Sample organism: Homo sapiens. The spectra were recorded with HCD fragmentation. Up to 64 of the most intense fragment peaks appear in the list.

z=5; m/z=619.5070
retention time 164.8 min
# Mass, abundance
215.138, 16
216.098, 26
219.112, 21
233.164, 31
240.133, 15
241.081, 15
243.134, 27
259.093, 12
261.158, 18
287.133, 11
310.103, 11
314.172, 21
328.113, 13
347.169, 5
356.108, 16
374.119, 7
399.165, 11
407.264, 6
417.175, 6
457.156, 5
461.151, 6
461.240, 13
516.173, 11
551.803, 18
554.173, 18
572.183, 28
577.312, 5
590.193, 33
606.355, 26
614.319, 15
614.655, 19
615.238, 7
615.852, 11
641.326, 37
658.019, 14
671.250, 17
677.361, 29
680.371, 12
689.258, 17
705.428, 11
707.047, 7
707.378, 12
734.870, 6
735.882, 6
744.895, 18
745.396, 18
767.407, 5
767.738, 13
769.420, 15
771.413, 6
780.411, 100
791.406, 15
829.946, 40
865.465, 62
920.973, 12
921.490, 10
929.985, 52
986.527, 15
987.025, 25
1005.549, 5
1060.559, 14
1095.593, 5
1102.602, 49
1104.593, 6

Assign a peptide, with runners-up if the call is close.
ESEEDVSQAFLEAVAEEKPHVKPYFSK
Probability correct: 99%

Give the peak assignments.
y(5) = 641.326; y(6) = 769.420; y(8) = 1005.549; y(9) = 1102.602; y(9)^2+ = 551.803; y(10)^2+ = 615.852; y(11)^2+ = 680.371; y(12)^2+ = 744.895; y(13)^2+ = 780.411; y(14)^2+ = 829.946; y(15)^2+ = 865.465; y(15)^3+ = 577.312; y(16)^2+ = 929.985; y(17)^2+ = 986.527; y(17)^3+ = 658.019; y(18)^3+ = 707.047; b(5) = 590.193; b(6) = 689.258; y(12)-18^2+ = 735.882; y(13)-18^2+ = 771.413; y(16)-18^2+ = 920.973; b(3)-18 = 328.113; b(4)-18 = 457.156; b(5)-18 = 572.183; b(6)-18 = 671.250; int. LE-28 = 215.138; int. SQ = 216.098; int. AF = 219.112; int. FL-28 = 233.164; int. EE-18 = 241.081; int. LE = 243.134; int. EE = 259.093; int. FL = 261.158; int. SQA = 287.133; int. LEA = 314.172; int. QAF = 347.169; int. EED-18 = 356.108; int. EED = 374.119; int. SEED = 461.151; int. AFLE = 461.240; y(18)^3+ iso1 = 707.378; y(12)^2+ iso1 = 745.396; y(17)^2+ iso1 = 987.025

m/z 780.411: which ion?
The signal at m/z 780.411 corresponds to y(13)^2+, namely the last 13 residues (AEEKPHVKPYFSK), charge 2+.

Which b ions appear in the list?
b5 and b6.

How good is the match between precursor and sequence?
The calculated value is m/z 619.5068, and the resulting error is +0.2 ppm.

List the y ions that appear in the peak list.
y5, y6, y8, y9, y10, y11, y12, y13, y14, y15, y16, y17 and y18.